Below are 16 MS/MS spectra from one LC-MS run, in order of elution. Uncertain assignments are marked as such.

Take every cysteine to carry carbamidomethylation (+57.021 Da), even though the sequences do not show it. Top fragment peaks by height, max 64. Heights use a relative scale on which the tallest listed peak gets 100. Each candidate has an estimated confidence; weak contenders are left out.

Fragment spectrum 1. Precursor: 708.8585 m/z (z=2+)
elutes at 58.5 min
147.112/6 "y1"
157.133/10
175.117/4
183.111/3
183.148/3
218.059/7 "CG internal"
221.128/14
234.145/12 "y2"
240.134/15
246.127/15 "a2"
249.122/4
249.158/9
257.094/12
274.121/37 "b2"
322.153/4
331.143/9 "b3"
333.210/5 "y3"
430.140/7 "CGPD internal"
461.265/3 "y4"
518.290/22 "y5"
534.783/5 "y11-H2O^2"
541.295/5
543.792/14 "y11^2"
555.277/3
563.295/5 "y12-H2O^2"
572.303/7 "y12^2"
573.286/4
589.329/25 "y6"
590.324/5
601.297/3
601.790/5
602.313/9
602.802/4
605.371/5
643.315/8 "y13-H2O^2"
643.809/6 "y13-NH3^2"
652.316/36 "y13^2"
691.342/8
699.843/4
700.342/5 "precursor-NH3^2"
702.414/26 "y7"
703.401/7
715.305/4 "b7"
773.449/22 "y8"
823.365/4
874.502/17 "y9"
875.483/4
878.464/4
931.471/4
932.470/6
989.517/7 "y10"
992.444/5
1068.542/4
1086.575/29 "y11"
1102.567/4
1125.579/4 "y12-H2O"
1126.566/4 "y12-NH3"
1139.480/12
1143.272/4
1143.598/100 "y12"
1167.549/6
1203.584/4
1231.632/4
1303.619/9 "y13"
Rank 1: ICGPDTALAGQVSK
Estimated confidence: near certain
Matched intensity: 69%
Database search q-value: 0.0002
Precursor neutral mass: 1415.702 Da
Cleavage: one end was not made by the enzyme

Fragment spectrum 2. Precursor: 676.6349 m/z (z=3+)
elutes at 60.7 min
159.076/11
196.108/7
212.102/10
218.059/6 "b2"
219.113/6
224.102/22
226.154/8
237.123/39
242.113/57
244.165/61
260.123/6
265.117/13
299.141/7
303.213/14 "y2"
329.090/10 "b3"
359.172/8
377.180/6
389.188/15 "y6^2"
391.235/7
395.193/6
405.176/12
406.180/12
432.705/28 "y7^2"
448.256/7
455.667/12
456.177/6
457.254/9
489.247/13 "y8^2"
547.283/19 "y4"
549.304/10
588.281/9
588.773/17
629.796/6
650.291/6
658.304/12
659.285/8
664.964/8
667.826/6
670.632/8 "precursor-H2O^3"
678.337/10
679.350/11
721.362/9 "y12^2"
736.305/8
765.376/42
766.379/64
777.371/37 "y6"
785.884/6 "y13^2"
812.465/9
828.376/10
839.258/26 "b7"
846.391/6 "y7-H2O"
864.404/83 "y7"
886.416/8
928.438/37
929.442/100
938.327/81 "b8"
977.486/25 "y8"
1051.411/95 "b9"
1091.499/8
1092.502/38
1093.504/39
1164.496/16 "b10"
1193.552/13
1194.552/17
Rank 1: CGQ(-nh3)EEHDVLLSTEEDRK
Estimated confidence: likely
Precursor neutral mass: 2026.883 Da

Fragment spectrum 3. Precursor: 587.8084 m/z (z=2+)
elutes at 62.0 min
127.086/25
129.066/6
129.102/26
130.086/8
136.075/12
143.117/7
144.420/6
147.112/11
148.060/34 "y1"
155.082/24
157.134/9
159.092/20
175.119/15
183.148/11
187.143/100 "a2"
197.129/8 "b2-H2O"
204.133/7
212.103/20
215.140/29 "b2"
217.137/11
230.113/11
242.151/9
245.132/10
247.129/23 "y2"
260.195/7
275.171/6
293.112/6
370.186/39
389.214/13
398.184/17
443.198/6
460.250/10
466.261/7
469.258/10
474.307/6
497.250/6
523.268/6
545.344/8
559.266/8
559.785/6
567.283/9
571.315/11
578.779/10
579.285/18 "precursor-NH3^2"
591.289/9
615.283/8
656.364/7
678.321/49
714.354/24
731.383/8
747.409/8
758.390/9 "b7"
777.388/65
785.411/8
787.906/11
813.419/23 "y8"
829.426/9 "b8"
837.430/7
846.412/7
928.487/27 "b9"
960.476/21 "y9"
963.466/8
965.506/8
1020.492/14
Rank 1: TIFTGHTAVVE
Estimated confidence: near certain
Matched intensity: 31%
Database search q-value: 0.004
Precursor neutral mass: 1173.602 Da
Cleavage: one end was not made by the enzyme

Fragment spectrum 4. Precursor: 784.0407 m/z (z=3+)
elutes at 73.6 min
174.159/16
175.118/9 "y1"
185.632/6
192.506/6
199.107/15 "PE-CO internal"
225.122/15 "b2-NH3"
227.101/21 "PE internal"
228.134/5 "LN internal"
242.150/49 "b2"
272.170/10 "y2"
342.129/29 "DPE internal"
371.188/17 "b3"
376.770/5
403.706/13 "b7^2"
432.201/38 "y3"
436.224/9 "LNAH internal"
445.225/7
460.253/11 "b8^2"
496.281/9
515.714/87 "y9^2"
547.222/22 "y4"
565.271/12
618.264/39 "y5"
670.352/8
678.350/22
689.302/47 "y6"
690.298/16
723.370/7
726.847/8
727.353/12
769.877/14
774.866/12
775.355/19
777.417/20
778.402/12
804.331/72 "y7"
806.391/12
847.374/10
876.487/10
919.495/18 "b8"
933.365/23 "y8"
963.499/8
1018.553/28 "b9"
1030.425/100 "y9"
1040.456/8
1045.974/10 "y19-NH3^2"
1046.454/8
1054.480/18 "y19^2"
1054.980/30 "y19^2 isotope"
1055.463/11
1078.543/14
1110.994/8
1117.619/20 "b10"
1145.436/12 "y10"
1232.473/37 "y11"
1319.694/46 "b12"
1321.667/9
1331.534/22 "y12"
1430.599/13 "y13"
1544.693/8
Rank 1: LQELNAHIVVSDPEDAADCPR picked at isotope +1
Estimated confidence: near certain
Matched intensity: 74%
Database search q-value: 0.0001
Precursor neutral mass: 2349.100 Da (M+1 peak)

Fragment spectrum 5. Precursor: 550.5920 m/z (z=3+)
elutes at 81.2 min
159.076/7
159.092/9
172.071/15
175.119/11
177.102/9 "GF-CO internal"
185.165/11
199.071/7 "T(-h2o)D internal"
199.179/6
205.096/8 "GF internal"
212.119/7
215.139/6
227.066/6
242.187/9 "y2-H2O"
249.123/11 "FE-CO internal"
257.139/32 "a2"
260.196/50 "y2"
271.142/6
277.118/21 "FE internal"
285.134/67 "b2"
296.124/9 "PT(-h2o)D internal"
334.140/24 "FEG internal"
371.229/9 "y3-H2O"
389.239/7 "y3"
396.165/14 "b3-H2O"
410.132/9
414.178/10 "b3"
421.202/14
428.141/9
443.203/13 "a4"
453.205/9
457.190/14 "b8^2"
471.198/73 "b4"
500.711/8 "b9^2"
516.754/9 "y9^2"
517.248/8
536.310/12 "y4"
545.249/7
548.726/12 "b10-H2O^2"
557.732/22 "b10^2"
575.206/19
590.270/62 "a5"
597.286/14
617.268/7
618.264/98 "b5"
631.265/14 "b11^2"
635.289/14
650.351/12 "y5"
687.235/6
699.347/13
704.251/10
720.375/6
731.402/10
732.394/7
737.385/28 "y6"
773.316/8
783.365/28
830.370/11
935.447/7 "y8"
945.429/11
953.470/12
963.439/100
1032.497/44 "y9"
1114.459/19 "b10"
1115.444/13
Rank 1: HFEGFPT(-h2o)DSNFELK
Estimated confidence: toss-up
Not ruled out: HFEGFPTD(-h2o)SNFELK, toss-up
Positional isomers that this scan does not fully resolve.
Precursor neutral mass: 1648.754 Da

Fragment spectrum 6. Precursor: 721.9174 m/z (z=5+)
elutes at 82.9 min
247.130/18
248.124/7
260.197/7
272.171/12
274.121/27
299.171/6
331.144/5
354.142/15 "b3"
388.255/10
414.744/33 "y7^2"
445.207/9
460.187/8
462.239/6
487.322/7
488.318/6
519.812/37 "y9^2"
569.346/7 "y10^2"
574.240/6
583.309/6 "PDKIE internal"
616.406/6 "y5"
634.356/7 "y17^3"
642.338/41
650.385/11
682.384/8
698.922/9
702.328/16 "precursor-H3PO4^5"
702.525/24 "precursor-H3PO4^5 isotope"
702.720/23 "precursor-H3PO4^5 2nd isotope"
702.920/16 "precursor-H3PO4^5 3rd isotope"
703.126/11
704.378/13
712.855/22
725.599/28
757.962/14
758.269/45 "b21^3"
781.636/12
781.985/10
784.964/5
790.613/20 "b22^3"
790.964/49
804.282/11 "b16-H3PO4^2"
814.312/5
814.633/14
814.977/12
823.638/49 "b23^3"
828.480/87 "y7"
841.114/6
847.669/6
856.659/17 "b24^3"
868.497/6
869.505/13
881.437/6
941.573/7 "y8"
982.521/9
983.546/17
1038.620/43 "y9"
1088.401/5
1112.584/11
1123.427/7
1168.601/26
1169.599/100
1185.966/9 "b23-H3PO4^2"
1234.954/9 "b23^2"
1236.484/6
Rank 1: SHETDGGS(ph)AHGDEDDDGPHFEPVVPLPDKIEVK
Estimated confidence: toss-up
Not ruled out: S(ph)HETDGGSAHGDEDDDGPHFEPVVPLPDKIEVK, long shot; SHET(ph)DGGSAHGDEDDDGPHFEPVVPLPDKIEVK, long shot
Positional isomers that this scan does not fully resolve.
Precursor neutral mass: 3604.551 Da

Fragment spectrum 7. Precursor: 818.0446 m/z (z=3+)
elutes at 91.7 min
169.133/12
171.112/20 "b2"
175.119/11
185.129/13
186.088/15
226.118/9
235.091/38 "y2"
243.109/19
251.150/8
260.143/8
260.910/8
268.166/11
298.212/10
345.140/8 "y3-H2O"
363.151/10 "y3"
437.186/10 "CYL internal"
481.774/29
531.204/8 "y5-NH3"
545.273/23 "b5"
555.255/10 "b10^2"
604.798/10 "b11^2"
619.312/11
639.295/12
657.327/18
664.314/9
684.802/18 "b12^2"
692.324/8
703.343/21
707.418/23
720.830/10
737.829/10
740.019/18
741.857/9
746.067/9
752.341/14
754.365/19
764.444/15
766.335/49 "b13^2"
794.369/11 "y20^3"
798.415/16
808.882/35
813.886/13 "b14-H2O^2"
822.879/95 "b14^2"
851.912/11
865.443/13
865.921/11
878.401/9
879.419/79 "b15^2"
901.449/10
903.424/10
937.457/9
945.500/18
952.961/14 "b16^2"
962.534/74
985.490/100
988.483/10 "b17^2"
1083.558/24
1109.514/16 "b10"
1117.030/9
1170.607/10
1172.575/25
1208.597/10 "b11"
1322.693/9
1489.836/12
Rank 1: AVMKDPNDHTVCYLLFANQSE
Estimated confidence: near certain
Matched intensity: 37%
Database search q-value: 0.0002
Precursor neutral mass: 2451.112 Da
Cleavage: one end was not made by the enzyme

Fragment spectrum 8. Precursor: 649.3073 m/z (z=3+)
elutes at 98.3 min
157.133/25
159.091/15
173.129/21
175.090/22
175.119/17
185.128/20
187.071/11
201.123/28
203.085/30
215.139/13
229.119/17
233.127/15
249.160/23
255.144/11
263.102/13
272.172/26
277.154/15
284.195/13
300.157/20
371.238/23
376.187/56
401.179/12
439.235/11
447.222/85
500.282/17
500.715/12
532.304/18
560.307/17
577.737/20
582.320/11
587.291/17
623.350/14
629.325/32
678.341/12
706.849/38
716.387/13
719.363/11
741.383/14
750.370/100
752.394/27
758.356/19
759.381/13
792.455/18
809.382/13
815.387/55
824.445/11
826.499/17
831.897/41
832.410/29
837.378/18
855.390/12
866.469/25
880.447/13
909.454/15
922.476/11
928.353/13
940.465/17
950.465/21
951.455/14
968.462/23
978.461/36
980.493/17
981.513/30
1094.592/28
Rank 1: no confident match
Precursor neutral mass: 1944.900 Da

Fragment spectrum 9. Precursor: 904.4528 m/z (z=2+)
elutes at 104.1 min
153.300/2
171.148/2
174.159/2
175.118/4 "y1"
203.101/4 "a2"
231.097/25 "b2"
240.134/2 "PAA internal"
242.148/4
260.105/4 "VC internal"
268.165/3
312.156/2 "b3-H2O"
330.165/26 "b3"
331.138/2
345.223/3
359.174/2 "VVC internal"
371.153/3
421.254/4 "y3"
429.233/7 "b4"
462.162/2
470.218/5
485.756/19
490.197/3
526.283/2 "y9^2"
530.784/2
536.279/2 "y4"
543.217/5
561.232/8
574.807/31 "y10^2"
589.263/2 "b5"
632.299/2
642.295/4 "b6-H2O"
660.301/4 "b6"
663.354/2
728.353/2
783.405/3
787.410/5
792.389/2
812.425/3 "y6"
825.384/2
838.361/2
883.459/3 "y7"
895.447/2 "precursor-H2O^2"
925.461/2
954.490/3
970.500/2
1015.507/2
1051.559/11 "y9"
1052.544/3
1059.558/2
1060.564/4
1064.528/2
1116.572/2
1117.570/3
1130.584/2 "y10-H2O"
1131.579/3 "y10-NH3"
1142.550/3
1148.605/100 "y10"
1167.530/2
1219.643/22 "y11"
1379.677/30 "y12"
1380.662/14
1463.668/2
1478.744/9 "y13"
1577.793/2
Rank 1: TEVVCAPPAAYIDFVR
Estimated confidence: near certain
Matched intensity: 70%
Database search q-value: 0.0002
Precursor neutral mass: 1806.891 Da
Cleavage: one end was not made by the enzyme

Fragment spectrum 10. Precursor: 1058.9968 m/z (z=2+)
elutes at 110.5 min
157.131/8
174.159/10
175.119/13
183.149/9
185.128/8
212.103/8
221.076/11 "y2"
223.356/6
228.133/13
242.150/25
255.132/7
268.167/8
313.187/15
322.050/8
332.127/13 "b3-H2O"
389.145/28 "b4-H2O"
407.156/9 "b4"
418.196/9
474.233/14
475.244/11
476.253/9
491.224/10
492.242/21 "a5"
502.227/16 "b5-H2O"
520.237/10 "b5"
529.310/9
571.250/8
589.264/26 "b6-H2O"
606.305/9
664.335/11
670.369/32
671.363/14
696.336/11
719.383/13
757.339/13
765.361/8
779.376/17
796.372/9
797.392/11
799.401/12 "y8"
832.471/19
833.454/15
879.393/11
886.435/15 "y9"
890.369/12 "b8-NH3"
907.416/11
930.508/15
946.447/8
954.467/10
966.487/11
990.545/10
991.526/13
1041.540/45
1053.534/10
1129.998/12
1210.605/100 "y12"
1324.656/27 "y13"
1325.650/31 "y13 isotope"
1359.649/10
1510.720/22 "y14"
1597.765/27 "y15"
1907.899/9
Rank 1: EGYGLSWNPNLSGHLLSASD
Estimated confidence: very likely
Matched intensity: 40%
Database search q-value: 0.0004
Precursor neutral mass: 2115.979 Da
Cleavage: one end was not made by the enzyme

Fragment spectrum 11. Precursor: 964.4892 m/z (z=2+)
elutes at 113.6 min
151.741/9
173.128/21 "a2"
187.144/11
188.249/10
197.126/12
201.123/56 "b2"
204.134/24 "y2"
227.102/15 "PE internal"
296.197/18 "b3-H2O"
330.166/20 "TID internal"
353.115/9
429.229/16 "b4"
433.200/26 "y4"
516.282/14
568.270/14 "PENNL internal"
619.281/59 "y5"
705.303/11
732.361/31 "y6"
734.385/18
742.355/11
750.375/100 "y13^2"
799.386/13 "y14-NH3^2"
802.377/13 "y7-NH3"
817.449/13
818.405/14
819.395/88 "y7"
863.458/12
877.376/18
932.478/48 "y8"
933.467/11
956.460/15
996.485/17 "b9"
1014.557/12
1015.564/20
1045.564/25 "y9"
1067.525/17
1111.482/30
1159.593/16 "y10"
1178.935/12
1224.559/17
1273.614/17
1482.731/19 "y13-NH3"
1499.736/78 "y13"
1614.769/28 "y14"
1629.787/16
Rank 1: VTIDPENNLISIWNN(deam)GK
Estimated confidence: very likely
Not ruled out: VTIDPENNLISIWN(deam)NGK, long shot
Positional isomers that this scan does not fully resolve.
Matched intensity: 69%
Precursor neutral mass: 1926.964 Da

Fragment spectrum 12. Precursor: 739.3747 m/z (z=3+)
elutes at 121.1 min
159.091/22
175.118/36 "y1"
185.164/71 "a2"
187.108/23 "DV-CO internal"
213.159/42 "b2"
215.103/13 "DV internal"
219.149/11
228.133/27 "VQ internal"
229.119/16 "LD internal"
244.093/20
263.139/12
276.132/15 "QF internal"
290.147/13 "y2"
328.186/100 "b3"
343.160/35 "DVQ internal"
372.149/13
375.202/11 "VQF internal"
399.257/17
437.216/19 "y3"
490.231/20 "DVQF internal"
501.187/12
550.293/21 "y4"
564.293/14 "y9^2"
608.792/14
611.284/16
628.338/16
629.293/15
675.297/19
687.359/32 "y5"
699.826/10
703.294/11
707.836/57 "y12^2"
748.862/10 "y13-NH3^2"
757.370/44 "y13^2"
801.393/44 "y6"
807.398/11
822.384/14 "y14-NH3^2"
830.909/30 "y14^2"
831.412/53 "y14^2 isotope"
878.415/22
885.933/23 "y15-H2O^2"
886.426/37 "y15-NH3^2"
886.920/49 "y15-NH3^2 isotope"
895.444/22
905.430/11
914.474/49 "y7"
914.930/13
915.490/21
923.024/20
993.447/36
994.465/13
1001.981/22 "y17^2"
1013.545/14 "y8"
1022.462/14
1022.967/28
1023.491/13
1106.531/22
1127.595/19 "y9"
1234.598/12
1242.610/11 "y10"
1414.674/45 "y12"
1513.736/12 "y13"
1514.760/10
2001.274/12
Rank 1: VLDVQFVGDDNVLNHIFDR picked at isotope +1
Estimated confidence: near certain
Matched intensity: 68%
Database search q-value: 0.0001
Precursor neutral mass: 2215.102 Da (M+1 peak)

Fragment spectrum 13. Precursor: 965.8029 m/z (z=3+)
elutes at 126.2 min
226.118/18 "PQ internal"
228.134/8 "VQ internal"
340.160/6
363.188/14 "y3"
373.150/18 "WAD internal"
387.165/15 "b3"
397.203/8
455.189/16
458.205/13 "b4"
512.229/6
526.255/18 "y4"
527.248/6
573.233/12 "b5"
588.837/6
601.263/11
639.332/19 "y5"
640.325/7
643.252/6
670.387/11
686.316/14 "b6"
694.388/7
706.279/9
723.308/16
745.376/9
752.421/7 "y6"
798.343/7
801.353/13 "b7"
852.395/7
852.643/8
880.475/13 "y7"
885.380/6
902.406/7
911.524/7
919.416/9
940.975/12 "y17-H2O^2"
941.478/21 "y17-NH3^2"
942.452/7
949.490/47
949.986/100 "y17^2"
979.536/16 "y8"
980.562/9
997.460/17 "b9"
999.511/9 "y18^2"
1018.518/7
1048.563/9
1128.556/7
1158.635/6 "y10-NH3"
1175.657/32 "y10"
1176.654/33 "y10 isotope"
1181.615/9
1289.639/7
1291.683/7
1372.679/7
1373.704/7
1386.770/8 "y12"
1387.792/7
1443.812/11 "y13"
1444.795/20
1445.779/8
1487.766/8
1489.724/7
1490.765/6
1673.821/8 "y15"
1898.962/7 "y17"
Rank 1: AEWADIDPVPQN(deam)DGPNPVVQIIYSEK
Estimated confidence: toss-up
Not ruled out: AEWADIDPVPQNDGPN(deam)PVVQIIYSEK, long shot; AEWADIDPVPQ(deam)NDGPNPVVQIIYSEK, long shot
Positional isomers that this scan does not fully resolve.
Precursor neutral mass: 2894.387 Da

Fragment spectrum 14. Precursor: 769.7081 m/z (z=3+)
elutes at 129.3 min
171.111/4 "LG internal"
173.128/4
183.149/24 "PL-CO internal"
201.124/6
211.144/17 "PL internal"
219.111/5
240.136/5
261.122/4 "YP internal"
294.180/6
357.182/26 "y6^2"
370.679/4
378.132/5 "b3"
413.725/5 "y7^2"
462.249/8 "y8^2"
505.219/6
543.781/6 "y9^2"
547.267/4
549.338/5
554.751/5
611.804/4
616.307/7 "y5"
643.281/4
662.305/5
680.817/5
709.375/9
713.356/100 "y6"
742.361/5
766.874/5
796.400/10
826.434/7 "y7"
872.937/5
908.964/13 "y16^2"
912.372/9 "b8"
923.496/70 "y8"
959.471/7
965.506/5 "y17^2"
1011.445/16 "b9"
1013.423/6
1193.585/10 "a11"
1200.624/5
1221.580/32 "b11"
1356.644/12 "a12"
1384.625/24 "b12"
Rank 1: DDFLGQVDVPLYPLPTENPR and a sodium ion in place of a proton (+21.982 Da), position not fixed by the fragments
Estimated confidence: toss-up
Precursor neutral mass: 2306.102 Da

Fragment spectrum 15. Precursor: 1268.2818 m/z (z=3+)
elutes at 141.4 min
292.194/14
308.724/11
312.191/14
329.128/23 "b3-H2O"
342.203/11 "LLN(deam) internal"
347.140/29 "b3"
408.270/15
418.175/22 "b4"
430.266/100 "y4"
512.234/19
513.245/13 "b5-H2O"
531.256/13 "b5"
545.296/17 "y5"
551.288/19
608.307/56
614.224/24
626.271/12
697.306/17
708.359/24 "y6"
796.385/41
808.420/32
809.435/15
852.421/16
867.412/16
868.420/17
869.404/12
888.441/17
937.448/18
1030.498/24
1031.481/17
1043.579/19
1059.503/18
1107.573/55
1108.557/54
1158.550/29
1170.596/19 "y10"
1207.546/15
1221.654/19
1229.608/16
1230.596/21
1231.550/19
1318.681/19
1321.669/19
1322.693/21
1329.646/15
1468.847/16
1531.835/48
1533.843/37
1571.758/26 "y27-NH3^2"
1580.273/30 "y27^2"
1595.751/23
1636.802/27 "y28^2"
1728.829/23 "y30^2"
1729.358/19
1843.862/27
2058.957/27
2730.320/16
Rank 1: CSVALLN(deam)ETESVLSYLDKEDAFFYSLVYDPSVK
Estimated confidence: likely
Not ruled out: CSVALLNETESVLSYLDKEDAFFYSLVYDPSVK picked at isotope +1, long shot
The 1 Da shift has two readings: isotope or deamidation.
Precursor neutral mass: 3801.824 Da

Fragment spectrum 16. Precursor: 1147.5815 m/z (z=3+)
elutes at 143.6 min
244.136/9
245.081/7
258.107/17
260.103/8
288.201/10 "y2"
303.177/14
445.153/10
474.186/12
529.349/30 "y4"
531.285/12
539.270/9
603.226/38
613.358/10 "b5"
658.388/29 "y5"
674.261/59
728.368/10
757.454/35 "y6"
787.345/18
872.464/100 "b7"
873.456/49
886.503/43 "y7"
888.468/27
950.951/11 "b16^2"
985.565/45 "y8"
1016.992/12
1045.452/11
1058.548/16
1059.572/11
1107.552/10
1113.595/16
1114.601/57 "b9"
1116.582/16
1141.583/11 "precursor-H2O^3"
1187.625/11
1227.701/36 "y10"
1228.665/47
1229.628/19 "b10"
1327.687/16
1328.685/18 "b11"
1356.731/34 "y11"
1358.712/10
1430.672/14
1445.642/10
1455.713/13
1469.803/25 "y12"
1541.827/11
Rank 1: KLEELMQQ(deam)LDVQADEEALELEVEVEQLLR
Estimated confidence: toss-up
Not ruled out: KLEELMQ(deam)QLDVQADEEALELEVEVEQLLR, long shot; KLEELMQQLDVQ(deam)ADEEALELEVEVEQLLR, long shot; KLEELMQQLDVQADEEALELEVEVEQLLR picked at isotope +1, long shot
Precursor neutral mass: 3439.723 Da

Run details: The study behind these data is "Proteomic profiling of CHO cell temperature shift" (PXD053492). Taxon: Cricetulus griseus. The study asks how lowering culture temperature changes the proteome of a monoclonal antibody-producing CHO-K1 cell line. Shake-flask cultures were grown at 37 °C, and after 48 h some flasks were shifted to 31 °C while the others stayed at 37 °C. Cells were sampled for label-free LC-MS/MS proteomics. Sample conditions: strain: CHO-K1 (monoclonal antibody producing); material: cells; medium: SFM-II; treatment: 37 °C (no shift). Proteins were proteolysed with trypsin. The fragmentation method was HCD, and the measurements were made on Orbitrap Eclipse.